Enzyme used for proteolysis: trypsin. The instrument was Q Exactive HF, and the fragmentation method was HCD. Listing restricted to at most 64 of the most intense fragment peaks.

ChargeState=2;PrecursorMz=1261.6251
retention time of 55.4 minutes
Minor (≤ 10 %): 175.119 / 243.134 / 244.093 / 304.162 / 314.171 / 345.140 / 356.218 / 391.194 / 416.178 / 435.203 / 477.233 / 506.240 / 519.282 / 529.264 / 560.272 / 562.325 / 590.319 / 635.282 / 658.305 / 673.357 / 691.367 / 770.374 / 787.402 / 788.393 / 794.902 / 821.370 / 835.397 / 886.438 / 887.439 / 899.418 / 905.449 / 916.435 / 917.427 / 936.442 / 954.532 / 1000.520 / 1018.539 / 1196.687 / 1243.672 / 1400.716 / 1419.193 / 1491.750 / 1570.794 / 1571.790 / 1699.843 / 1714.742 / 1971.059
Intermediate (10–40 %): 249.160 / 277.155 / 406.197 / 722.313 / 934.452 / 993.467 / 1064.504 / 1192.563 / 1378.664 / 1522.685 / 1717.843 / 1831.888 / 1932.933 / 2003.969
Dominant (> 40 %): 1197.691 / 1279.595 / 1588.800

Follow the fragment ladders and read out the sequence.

The precursor at m/z 1261.6251 with charge 2+ has a neutral mass of 2521.236 Da.

The y ladder begins at 19.018 (water plus a proton) and is read from the C-terminus:
y1 175.119: +156.101 = R
y2 304.162: +129.043 = E
y3 435.203: +131.041 = M
y4 506.240: +71.037 = A
y5 635.282: +129.042 = E
y6 722.313: +87.031 = S
y7 835.397: +113.084 = L/I
y8 936.442: +101.045 = T
y9 993.467: +57.025 = G
y10 1064.504: +71.037 = A
y11 1192.563: +128.059 = Q
y12 1279.595: +87.032 = S
y13 1378.664: +99.069 = V
y14 1491.750: +113.086 = L/I
y15 1588.800: +97.050 = P
y16 1717.843: +129.043 = E
y17 1831.888: +114.045 = N
y18 1932.933: +101.045 = T
y19 2003.969: +71.036 = A
How far from the last y ion to MH+? 518.27 = a stretch that the mass alone does not identify

Beginning at a proton (1.007), read the b ions from the N-terminus:
b2 277.155: +276.148 = a gap (could be L/I + Y, in either order)
b3 406.197: +129.042 = E
b4 519.282: +113.085 = L/I
b5 590.319: +71.037 = A
b6 691.367: +101.048 = T
b8 934.452: +243.085 = a gap (could be D + Q, or E + N, or G + W, in either order)

Result: <gap 276.148>ELATNEPLVSQAGTLSEAMER, incomplete where a mass is shown. L stands for leucine or isoleucine, which have the same mass.

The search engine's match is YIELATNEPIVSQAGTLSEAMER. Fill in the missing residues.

276.148 = YI (calculated 276.147)
Its calculated mass is 2521.237 Da, and the precursor gives 2521.236.

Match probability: 0.99
Peak annotations: 175.12 y1 | 304.16 y2 | 435.20 y3 | 506.24 y4 | 635.28 y5 | 722.31 y6 | 835.40 y7 | 936.44 y8 | 993.47 y9 | 1064.50 y10 | 1192.56 y11 | 1279.60 y12 | 1378.66 y13 | 1491.75 y14 | 1588.80 y15 | 794.90 y15(2+) | 1717.84 y16 | 1831.89 y17 | 1932.93 y18 | 2003.97 y19 | 277.16 b2 | 406.20 b3 | 519.28 b4 | 590.32 b5 | 691.37 b6 | 934.45 b8 | 1570.79 y15-H2O | 1699.84 y16-H2O | 673.36 b6-H2O | 787.40 b7-H2O | 917.43 b8-NH3 | 249.16 a2 | 562.33 a5 | 243.13 internal IE | 244.09 internal NE | 314.17 internal ELA | 345.14 internal TNE | 356.22 internal IEL | 416.18 internal ATNE | 1571.79 y15-H2O+i